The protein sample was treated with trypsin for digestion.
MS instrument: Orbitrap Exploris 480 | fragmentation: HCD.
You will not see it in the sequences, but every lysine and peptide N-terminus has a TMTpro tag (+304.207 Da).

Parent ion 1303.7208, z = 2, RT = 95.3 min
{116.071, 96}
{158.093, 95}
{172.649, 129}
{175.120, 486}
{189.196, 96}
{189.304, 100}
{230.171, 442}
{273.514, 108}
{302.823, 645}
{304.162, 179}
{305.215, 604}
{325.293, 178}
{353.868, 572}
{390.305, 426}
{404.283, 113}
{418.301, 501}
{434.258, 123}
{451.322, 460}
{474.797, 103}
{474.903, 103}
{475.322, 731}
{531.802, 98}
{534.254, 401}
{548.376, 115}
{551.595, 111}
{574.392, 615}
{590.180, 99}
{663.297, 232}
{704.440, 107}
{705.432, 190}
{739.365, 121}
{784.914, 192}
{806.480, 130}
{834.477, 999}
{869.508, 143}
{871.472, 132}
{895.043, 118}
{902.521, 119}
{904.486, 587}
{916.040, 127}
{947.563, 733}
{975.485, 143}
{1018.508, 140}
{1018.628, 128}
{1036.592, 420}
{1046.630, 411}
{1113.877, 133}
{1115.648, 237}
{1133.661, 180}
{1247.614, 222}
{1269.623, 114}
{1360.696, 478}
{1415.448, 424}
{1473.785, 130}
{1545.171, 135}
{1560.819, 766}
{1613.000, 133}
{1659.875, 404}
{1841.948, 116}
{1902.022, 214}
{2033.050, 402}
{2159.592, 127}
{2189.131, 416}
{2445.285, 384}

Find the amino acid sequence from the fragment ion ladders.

Precursor m/z = 1303.7208, charge = 2+, neutral mass = 2605.427 Da.

For the y series, read from the C-terminus and start from water plus a proton (19.018):
y1 175.120: +156.102 = R
y2 304.162: +129.042 = E
y4 534.254: +230.092 = a gap, perhaps E + T, or M + V
y5 663.297: +129.043 = E
y? 1018.508: +355.211 = a gap that this step does not resolve
y? 1247.614: +229.106 = a gap, perhaps Q + T
y? 1360.696: +113.082 = L/I
y? 1473.785: +113.089 = L/I
y? 1560.819: +87.034 = S
y? 1659.875: +99.056 = V
y? 2033.050: +373.175 = a gap that this step does not resolve
y? 2189.131: +156.081 = a gap, perhaps G + V
MH+ exceeds the last y ion by 417.30, corresponding to L/I with the terminal +304.21

Take a proton (1.007) as the start and read the b series from the N-terminus:
b1 418.301: +417.294 = L/I with the terminal +304.21
b2 475.322: +57.021 = G
b3 574.392: +99.070 = V
b4 705.432: +131.040 = M
b5 834.477: +129.045 = E
b6 947.563: +113.086 = L/I
b7 1046.630: +99.067 = V
b8 1133.661: +87.031 = S

From these steps alone: LGVMELVSLL<gap 229.106><gap 355.211>E<gap 230.092>ER. Any L could be I.

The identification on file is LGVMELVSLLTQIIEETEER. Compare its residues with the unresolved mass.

229.106: TQ, 229.106 by calculation
355.211: IIE, 355.211 by calculation
230.092: TE, 230.090 by calculation
The peptide's calculated mass is 2605.421 Da.

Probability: 99%
Ions assigned:
158.09,y1-NH3
175.12,y1
304.16,y2
305.22,intact tag
390.31,a1
418.30,b1
475.32,b2
534.25,y4
574.39,b3
663.30,y5
705.43,b4
806.48,a5
834.48,b5
947.56,b6
1018.51,y8
1018.63,a7
1046.63,b7
1115.65,b8-H2O
1133.66,b8
1247.61,y10
1360.70,y11
1473.79,y12
1560.82,y13
1659.88,y14
1902.02,y16
2033.05,y17
2189.13,y19